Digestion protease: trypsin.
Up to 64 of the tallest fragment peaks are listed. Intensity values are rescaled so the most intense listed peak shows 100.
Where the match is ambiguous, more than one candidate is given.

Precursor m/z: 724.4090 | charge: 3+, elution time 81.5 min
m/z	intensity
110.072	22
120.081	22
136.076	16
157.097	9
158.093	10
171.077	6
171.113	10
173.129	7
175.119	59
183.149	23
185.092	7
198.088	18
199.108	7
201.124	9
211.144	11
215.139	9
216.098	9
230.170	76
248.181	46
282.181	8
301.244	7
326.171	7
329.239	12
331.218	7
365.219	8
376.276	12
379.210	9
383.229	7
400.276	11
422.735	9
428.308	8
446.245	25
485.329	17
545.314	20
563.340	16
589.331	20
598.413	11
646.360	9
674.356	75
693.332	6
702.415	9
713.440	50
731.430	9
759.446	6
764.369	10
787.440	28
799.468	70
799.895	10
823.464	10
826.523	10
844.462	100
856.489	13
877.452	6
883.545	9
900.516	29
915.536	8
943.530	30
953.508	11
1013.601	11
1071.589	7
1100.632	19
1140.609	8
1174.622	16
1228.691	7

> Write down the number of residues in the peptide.
Peptide length = 18 residues.

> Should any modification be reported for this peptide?
Yes. The peptide carries the following: a TMT 6/10/11-plex tag on the N-terminus.

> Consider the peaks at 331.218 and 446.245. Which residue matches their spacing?
gap=115.027; residue=aspartate (D); residue mass=115.027

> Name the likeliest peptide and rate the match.
[TMT6plex]-TDVELGVQSLTPIATIER
Conf.: 0.99
Lower-ranked matches: n/a

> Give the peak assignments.
| m/z | ion |
|---|---|
| 157.10 | internal GV |
| 158.09 | y1-NH3 |
| 171.11 | internal LG |
| 173.13 | internal SL-CO |
| 175.12 | y1 |
| 183.15 | internal PI-CO |
| 198.09 | internal QS-H2O |
| 199.11 | internal TP |
| 201.12 | internal SL |
| 211.14 | internal PI |
| 215.14 | internal LT |
| 216.10 | internal QS |
| 230.17 | intact tag |
| 282.18 | internal PIA |
| 331.22 | b1 |
| 383.23 | internal TPIA |
| 446.25 | b2 |
| 545.31 | b3 |
| 589.33 | y5 |
| 646.36 | a4 |
| 674.36 | b4 |
| 702.42 | y6 |
| 759.45 | a5 |
| 787.44 | b5 |
| 799.47 | y7 |
| 844.46 | b6 |
| 900.52 | y8 |
| 915.54 | a7 |
| 943.53 | b7 |
| 1013.60 | y9 |
| 1071.59 | b8 |
| 1100.63 | y10 |
| 1140.61 | b9-H2O |
| 1228.69 | y11 |
Probable second peptide in the scan: [TMT6plex]-VVGIDLGTTNSC[Carbamidomethyl]VAVMEGGK[TMT6plex]PTVIANAEGFR/5 at m/z 724.99, with y3 379.21, b2 428.31, b3 485.33, b4 598.41, y6 693.33, b5 713.44, y7 764.37, b6 826.52, y8 877.45, b7 883.55, y11 1174.62